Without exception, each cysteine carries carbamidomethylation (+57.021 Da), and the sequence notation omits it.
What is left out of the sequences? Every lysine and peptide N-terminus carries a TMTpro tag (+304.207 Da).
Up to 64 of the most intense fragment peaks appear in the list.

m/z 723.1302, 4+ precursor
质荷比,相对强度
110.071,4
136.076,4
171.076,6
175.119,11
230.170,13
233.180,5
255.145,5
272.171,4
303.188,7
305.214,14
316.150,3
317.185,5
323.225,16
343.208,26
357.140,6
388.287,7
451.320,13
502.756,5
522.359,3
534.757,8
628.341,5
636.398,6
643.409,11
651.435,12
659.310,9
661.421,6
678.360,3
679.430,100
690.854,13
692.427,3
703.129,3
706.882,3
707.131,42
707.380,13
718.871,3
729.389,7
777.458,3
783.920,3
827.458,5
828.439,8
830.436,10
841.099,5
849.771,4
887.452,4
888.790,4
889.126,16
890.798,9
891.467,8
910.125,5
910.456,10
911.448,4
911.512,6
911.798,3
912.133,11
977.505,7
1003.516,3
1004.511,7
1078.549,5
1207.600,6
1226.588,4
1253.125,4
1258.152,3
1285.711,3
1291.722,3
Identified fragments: 175.119 = y1; 272.171 = y2; 343.208 = y3; 628.341 = y6; 729.389 = y7; 830.436 = y8; 977.505 = y9; 1078.549 = y10; 827.458 = y12++; 911.512 = y14++; 317.185 = b3++; 534.757 = b7++; 849.771 = b18+++; 255.145 = y2-NH3; 1004.511 = b7-CH4SO; 707.131 = parent-CH4SO++++; 718.871 = parent-NH3++++; 305.214 = tag ion; 707.380 = parent-CH4SO++++ 13C
Likeliest peptide: RGDM[+15.9949]SSNPAKE[+14.0157]TFTTGLDAPR [80%]
Measured neutral mass: 2888.492 Da

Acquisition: The sample originates from Homo sapiens. The proteins underwent trypsin digestion. Instrument: Orbitrap Exploris 480 (fragmentation by HCD).